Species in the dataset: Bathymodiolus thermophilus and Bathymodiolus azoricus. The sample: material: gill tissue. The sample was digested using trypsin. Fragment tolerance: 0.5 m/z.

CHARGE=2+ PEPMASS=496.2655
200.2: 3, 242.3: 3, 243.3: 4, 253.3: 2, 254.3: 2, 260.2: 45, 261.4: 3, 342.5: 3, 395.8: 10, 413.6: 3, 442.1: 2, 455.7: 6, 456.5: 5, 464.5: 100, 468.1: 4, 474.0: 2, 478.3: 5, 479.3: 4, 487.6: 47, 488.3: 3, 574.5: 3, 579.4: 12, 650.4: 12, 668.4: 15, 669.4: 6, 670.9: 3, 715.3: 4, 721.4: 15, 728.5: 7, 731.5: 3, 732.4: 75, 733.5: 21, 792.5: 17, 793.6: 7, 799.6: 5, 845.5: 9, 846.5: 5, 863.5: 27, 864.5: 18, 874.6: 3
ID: KAAAAGM[Oxidation]DIK
Assignment confidence: very strong, 99%
Formula: C41H74N12O14S
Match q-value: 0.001
Stretches of unproven order: G6-D8
Annotation:
200.2: 3 [b2], 242.3: 3 [y2-18], 243.3: 4 [n/a], 253.3: 2 [b3-18], 254.3: 2 [b3-17], 260.2: 45 [y2], 261.4: 3 [n/a], 342.5: 3 [n/a], 395.8: 10 [n/a], 413.6: 3 [n/a], 442.1: 2 [n/a], 455.7: 6 [n/a], 456.5: 5 [n/a], 464.5: 100 [n/a], 468.1: 4 [n/a], 474.0: 2 [n/a], 478.3: 5 [n/a], 479.3: 4 [n/a], 487.6: 47 [precursor-18^2+], 488.3: 3 [n/a], 574.5: 3 [n/a], 579.4: 12 [y5], 650.4: 12 [y6], 668.4: 15 [n/a], 669.4: 6 [n/a], 670.9: 3 [n/a], 715.3: 4 [b8-17], 721.4: 15 [y7], 728.5: 7 [n/a], 731.5: 3 [n/a], 732.4: 75 [b8], 733.5: 21 [b8 isotope], 792.5: 17 [y8], 793.6: 7 [y8 isotope], 799.6: 5 [n/a], 845.5: 9 [b9], 846.5: 5 [n/a], 863.5: 27 [y9], 864.5: 18 [y9 isotope], 874.6: 3 [n/a]